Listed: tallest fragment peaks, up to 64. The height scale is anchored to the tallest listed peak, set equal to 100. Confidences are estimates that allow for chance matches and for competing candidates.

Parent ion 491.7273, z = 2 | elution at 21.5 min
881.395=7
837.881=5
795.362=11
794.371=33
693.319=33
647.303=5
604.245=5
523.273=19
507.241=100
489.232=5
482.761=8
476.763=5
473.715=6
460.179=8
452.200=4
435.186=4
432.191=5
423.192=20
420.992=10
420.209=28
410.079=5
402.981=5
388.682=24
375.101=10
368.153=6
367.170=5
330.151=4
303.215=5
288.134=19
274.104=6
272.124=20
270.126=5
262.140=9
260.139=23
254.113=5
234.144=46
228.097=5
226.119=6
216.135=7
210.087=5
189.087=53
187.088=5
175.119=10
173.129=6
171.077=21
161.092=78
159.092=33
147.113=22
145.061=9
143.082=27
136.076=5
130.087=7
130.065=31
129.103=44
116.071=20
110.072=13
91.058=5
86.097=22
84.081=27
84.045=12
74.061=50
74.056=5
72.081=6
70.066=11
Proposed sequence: TSTWSGESK
Reliability: 99%
Mods: none
Monoisotopic mass: 981.4403 Da
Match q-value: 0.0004
Protein match: Nucleolin (Ncl, P09405)
Location: 479-487
Measured neutral mass: 981.440 Da
Fragment matches: 507.241 is y5; 161.092 is a2; 189.087 is b2; 74.061 is a1; 234.144 is y2; 129.103 is y1-H2O; 693.319 is y6; 794.371 is y7; 159.092 is Imm-W; 420.209 is y4; 84.081 is Imm-K-NH3; 388.682 is y7-H2O²⁺; 260.139 is int TW-CO; 147.113 is y1; 171.077 is b2-H2O; 272.124 is b3-H2O; 288.134 is int TW; 84.045 is Imm-E-H2O; 145.061 is int SG; 262.140 is a3; 460.179 is int WSGE; 130.087 is y1-NH3; 881.395 is y8; 216.135 is y2-H2O; 274.104 is int SGE; 489.232 is y5-H2O; 432.191 is int TWSG; 270.126 is int TW-H2O

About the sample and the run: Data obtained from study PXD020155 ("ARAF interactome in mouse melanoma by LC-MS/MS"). Sample from Mus musculus. Experimental condition: strain: NRAS-mutated mouse melanoma cells; material: cultured melanoma cells; medium: HAM F-12 with 10% fetal bovine serum; extract: anti-ARAF immunoprecipitation, on-bead tryptic digest. The peptides result from digestion with trypsin. Instrument: Q Exactive HF-X; fragmentation: HCD.